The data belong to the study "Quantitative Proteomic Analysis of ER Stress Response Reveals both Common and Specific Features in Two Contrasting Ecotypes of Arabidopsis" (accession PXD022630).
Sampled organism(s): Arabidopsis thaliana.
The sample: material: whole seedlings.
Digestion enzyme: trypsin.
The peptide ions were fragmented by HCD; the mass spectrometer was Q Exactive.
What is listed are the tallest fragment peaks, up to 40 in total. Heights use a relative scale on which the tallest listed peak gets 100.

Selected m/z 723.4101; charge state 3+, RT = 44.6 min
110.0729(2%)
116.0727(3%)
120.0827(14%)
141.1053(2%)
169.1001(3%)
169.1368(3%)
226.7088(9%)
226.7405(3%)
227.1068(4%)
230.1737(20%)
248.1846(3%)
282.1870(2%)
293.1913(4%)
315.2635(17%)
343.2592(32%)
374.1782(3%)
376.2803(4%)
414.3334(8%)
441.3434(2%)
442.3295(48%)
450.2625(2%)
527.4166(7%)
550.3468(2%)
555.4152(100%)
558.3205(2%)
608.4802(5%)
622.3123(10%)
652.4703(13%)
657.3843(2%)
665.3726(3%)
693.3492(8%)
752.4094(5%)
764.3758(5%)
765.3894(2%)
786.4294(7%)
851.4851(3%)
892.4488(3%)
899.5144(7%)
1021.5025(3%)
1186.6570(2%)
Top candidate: [TMT6plex]-AEQVELFASIVSDSSK[TMT6plex], 90%
Modifications: a TMT 6/10/11-plex tag on the N-terminus and a TMT 6/10/11-plex tag on K16
Molecular formula: C90[13C]8H160N20[15N]2O32
Mass error: +14.1 ppm
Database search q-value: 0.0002
Measured neutral mass: 2167.208 Da
Residues the ladder does not order: A1-Q3, F7-I10
Peak labels: 120.0827 [immonium F] | 230.1737 [whole tag] | 376.2803 [y1] | 550.3468 [y3] | 558.3205 [b3] | 657.3843 [b4] | 665.3726 [y4] | 752.4094 [y5] | 786.4294 [b5] | 851.4851 [y6] | 899.5144 [b6]